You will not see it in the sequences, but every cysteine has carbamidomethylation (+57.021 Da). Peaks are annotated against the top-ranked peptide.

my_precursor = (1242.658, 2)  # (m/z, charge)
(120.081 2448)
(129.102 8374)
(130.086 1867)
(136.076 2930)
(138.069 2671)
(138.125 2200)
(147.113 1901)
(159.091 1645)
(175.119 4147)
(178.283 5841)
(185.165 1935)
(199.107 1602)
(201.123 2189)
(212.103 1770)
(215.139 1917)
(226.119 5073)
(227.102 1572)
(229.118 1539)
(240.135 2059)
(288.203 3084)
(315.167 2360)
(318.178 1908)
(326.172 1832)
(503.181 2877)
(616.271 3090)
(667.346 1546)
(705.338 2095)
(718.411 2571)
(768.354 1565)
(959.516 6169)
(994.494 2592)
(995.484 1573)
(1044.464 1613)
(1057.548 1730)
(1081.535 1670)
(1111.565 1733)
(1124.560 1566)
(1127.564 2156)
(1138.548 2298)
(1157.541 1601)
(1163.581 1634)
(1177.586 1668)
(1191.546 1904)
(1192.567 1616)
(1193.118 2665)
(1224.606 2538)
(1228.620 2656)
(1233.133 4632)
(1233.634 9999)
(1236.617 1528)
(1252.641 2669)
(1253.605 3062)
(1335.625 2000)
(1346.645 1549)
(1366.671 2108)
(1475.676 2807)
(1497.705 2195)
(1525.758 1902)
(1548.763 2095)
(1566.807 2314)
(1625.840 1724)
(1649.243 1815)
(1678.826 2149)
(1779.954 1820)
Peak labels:
129.102,y1-H2O
959.516,y8
120.081,immonium F
215.139,b2
147.113,y1
130.086,y1-NH3
1044.464,b9
1157.541,b10
768.354,b7
Proposed peptide: TLSAEHEEFIAALIPEVILCTK
Probability: 0.70
Other possibilities: HRRPLLRSMSSAFCSLLAPER, probability 0.10
Another sequence also explains some of the peaks.
Precursor neutral mass: 2483.301 Da

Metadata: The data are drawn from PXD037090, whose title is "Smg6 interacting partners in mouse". Source species: Mus musculus. Recorded for this sample: material: chromatoid body from testis; genotype: Smg6 germ-cell conditional knockout (Ngn3-Cre); extract: DDX4 immunoprecipitation (chromatoid body isolation). The digestion used trypsin. The fragmentation method was HCD, and the measurements were made on LTQ Orbitrap Elite.